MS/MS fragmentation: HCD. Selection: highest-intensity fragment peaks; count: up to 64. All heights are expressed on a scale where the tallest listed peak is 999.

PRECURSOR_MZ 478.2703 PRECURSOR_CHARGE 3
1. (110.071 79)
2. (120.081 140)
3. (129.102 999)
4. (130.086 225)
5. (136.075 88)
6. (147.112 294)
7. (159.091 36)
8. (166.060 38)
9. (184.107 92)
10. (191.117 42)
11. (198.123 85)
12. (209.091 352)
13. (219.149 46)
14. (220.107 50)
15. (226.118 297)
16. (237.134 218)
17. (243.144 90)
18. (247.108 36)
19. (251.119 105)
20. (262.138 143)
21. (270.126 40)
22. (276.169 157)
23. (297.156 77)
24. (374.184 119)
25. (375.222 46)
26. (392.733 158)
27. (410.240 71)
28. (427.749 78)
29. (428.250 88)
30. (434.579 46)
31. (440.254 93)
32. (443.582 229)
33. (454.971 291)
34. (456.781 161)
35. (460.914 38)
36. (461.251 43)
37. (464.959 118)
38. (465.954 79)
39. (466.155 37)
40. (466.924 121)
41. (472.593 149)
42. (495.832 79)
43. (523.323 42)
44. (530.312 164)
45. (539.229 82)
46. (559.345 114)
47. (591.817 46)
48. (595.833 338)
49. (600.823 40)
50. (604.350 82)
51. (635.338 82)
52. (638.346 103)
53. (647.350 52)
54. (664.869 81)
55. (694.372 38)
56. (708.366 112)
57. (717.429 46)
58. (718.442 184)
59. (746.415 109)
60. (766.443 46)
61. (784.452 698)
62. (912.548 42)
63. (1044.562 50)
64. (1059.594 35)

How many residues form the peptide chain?
12 residues in total.

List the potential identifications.
  [Carbamyl]-AKMFKPQALLDK (99%)

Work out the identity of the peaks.
y1: 147.112
y2: 262.138
y3: 375.222
y5: 559.345
y7: 784.452
y7^2: 392.733
y8: 912.548
y8^2: 456.781
y9^2: 530.312
y10^2: 595.833
y11^3: 440.254
b2: 243.144
b3: 374.184
y1-H2O: 129.102
y1-NH3: 130.086
y7-H2O: 766.443
b2-NH3: 226.118
b11-NH3^2: 635.338
prec-NH3^3: 472.593
internal-FK: 276.169
internal-PQA: 297.156
internal-PQAL: 410.240
internal-PQALL: 523.323
internal-PQALLD: 638.346
imm F: 120.081